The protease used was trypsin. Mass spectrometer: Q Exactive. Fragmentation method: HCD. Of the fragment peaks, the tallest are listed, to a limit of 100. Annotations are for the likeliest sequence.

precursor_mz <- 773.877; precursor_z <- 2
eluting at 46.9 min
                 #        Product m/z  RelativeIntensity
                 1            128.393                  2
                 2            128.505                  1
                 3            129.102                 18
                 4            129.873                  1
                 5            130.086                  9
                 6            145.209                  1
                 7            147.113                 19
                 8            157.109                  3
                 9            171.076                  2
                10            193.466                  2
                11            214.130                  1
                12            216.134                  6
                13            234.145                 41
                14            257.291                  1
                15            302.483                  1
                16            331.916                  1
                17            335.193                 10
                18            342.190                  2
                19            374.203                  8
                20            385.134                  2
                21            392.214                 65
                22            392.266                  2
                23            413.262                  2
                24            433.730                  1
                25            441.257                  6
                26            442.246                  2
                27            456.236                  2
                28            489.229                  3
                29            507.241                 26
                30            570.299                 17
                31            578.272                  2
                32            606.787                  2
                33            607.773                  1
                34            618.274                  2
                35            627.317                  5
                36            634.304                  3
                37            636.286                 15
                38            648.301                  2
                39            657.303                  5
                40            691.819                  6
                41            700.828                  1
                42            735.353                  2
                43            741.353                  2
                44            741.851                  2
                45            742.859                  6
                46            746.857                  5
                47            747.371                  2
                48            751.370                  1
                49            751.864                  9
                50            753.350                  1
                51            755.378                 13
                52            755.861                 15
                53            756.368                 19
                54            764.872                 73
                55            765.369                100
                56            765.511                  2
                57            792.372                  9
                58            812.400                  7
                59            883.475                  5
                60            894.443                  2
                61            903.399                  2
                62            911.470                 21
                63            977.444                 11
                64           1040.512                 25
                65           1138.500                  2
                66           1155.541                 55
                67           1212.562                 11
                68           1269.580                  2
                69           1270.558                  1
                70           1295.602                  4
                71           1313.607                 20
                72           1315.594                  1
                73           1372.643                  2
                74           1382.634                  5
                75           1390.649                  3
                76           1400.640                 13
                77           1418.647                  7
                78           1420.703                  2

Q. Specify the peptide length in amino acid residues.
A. Number of residues: 15.

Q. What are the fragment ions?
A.
y1+	147.113
y2+	234.145
y3+	335.193
y4+	392.214
y5+	507.241
y6+	636.286
y7+	735.353
y8+	792.372
y10+	977.444
y10++	489.229
y14+	1390.649
b2+	214.130
b3+	342.190
b4+	441.257
b5+	570.299
b6+	627.317
b7+	755.378
b8+	812.400
b9+	911.470
b9++	456.236
b10+	1040.512
b11+	1155.541
b11++	578.272
b12+	1212.562
b12++	606.787
b13+	1313.607
b13++	657.303
b14+	1400.640
b14++	700.828
y1-H2O+	129.102
y1-NH3+	130.086
y2-H2O+	216.134
y4-H2O+	374.203
y6-H2O+	618.274
y9-NH3+	903.399
y14-H2O+	1372.643
b9-NH3+	894.443
b13-H2O+	1295.602
b13-H2O++	648.301
b14-H2O+	1382.634
b14-H2O++	691.819
a4+	413.262
a9+	883.475
precursor-H2O++	764.872
precursor-NH3++	765.369

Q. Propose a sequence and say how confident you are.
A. {"RGQVEGQGVEDGTSK": 0.99}

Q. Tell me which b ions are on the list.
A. b2, b3, b4, b5, b6, b7, b8, b9, b10, b11, b12, b13 and b14.

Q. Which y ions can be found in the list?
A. y1, y2, y3, y4, y5, y6, y7, y8, y10 and y14.

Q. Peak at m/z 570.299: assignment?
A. The annotation at m/z 570.299 is b5+, which stands for the first 5 residues (RGQVE), charge 1+.

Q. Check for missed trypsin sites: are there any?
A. Yes, 1: after R1.